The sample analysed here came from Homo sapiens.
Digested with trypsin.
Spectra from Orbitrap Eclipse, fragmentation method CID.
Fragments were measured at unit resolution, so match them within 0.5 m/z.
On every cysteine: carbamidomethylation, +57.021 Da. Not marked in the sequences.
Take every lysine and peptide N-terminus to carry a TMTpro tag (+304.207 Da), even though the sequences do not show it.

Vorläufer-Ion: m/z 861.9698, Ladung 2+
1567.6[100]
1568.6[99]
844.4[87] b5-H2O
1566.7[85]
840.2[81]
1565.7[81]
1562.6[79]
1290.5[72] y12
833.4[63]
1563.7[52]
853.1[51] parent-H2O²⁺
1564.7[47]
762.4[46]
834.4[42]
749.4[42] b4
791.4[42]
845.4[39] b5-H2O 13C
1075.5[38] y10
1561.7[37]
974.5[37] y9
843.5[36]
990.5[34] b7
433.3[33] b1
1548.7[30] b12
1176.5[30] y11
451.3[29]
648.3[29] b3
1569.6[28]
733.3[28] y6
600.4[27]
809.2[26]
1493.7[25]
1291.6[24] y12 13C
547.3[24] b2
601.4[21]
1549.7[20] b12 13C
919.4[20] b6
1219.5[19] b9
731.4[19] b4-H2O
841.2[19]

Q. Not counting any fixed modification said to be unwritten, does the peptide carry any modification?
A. No modification to report.

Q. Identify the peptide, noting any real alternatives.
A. QNTTLGATQLSER (99%)

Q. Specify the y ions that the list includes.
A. y6, y9, y10, y11 and y12.